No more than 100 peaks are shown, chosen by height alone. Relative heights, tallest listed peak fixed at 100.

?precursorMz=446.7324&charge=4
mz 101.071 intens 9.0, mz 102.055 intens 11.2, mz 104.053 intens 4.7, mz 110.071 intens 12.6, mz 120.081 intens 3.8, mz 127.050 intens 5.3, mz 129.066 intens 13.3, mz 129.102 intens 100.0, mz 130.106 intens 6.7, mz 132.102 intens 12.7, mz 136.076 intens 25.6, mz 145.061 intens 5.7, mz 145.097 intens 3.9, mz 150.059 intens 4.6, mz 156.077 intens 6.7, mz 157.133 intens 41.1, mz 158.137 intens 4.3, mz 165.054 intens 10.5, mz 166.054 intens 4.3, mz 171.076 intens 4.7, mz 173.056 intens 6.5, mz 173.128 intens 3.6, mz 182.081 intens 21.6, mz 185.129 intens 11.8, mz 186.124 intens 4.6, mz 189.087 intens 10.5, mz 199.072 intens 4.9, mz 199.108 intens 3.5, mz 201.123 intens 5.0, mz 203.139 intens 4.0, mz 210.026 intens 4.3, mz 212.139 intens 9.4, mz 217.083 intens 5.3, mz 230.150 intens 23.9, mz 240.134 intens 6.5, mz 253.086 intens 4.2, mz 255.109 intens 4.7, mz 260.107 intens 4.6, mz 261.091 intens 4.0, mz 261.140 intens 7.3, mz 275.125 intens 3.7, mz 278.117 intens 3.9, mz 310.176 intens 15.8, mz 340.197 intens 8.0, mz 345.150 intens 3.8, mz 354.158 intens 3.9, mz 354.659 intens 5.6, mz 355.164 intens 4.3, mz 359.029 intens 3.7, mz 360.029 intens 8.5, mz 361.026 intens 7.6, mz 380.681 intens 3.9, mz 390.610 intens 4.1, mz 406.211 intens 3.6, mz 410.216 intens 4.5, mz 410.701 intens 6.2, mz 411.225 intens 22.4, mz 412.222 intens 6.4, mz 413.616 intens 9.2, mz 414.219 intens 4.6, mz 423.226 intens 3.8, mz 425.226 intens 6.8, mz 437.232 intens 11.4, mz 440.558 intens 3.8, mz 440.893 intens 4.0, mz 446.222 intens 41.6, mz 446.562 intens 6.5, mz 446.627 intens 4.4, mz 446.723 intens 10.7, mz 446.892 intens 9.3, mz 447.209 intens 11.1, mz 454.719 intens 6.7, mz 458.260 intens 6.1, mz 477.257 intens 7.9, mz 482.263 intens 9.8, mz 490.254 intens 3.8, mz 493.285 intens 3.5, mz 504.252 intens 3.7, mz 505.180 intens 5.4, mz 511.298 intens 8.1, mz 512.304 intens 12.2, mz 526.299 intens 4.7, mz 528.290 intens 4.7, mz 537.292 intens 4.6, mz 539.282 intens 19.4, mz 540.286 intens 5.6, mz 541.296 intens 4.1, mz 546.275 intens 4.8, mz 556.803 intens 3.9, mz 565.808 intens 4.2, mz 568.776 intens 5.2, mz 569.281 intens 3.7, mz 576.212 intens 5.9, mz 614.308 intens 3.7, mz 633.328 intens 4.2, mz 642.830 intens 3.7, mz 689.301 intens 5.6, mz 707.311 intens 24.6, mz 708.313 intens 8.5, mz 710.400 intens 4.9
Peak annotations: Imm-E (102.055) | Imm-Y (136.076) | y1 (182.081) | b2-H2O (212.139) | b2 (230.150) | y5-H2O^2+ (261.140) | y2 (310.176) | y3 (411.225) | b4 (458.260) | y4 (482.263) | b10-H2O^2+ (528.290) | b10^2+ (537.292) | y5 (539.282) | y5 isotope (540.286) | b11-H2O^2+ (556.803) | b11^2+ (565.808) | b12-H2O^2+ (614.308) | b13-H2O^2+ (642.830)
Assignment: KTVEKITSEGGDGATKY
Confidence: high
Mods: none
Chemical formula: C76H126N20O29
Error: +0.3 ppm
Explained intensity: 23%
Bond coverage: 9 of 16
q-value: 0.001
Source protein: Neurofilament medium polypeptide (NEFM, P07197)
Position in protein: 856-872
Measured neutral mass: 1782.900 Da

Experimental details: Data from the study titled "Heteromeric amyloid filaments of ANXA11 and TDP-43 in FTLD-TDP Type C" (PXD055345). The sample comes from Homo sapiens. The sample: material: prefrontal cortex, sarkosyl-insoluble filament extract; clinical group: FTLD-TDP type C; extract: sarkosyl-insoluble, chymotrypsin digest; fraction: 1. Digestion protease: chymotrypsin. Fragmentation was carried out by HCD, with Q Exactive Plus as the instrument.